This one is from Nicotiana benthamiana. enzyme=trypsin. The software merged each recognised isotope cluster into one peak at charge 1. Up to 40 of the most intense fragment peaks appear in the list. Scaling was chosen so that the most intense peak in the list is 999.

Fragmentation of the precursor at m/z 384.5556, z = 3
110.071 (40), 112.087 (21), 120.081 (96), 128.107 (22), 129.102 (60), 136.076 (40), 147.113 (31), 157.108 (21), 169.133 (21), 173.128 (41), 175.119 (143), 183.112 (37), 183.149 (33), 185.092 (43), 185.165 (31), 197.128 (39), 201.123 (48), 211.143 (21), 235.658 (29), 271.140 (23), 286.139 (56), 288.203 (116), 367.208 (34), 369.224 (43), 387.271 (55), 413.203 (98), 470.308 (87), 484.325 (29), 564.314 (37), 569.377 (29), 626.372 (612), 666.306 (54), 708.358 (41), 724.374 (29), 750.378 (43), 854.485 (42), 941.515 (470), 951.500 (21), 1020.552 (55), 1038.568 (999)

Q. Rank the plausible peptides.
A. LPSIDTRPPR (0.99)

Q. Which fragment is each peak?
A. imm(R-NH3) (112.087) | y1-H2O (157.108) | int(SI-CO) (173.128) | y1 (175.119) | int(SI-H2O) (183.112) | a2 (183.149) | int(PS) (185.092) | int(SI) (201.123) | b2 (211.143) | y3 (369.224) | int(PSID) (413.203) | y5 (626.372) | y6-NH3 (724.374) | y7 (854.485) | y8 (941.515) | y9-H2O (1020.552) | y9 (1038.568)

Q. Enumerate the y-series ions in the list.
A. y1, y3, y5, y7, y8 and y9.

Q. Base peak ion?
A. The m/z 1038.568 peak is y9, meaning the last 9 residues (PSIDTRPPR), charge 1+.

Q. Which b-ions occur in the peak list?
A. b2.